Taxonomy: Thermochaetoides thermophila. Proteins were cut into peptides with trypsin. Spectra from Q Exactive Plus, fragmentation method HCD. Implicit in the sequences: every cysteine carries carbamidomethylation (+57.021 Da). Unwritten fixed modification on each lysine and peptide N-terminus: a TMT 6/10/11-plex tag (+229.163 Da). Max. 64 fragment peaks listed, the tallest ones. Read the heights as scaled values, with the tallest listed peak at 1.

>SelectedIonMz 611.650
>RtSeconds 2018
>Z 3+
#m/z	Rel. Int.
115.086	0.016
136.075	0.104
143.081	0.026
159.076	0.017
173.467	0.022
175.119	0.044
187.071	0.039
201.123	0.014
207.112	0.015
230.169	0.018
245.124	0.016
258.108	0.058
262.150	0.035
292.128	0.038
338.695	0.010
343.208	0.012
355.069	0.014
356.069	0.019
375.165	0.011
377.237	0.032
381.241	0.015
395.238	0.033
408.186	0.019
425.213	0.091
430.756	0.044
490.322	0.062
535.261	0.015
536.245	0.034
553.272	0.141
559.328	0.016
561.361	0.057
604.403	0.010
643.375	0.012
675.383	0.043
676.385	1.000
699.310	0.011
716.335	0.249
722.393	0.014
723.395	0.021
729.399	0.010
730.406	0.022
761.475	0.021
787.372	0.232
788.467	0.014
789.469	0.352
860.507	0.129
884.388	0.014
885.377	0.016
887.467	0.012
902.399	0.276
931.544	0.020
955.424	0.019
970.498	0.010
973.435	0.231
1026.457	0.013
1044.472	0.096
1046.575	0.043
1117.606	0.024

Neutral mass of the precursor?
1831.928 Da = 3 × (m/z − 1.00728).

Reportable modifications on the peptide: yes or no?
No modifications to list.

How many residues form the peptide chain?
It contains 14 residues.

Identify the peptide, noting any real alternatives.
{"FIADIAADAYQYSR": "99%"}

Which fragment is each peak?
676.385: b_4, 789.469: b_5, 902.399: y_7, 716.335: y_5, 787.372: y_6, 973.435: y_8, 553.272: y_4, 860.507: b_6, 136.075: imm Y, 1044.472: y_9, 425.213: y_3, 490.322: b_2, 258.108: internal-AAD, 561.361: b_3, 175.119: y_1, 1046.575: b_8, 187.071: internal-AD, 292.128: internal-YQ, 262.150: y_2, 536.245: y_4-NH3, 377.237: b_1, 143.081: internal-AA, 1117.606: b_9, 761.475: a_5, 931.544: b_7, 955.424: y_8-H2O, 408.186: y_3-NH3, 230.169: intact tag, 159.076: internal-AD-CO, 245.124: y_2-NH3, 885.377: y_7-NH3, 115.086: internal-AA-CO, 535.261: y_4-H2O, 884.388: y_7-H2O, 1026.457: y_9-H2O, 699.310: y_5-NH3

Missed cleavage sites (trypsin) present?
No site was missed.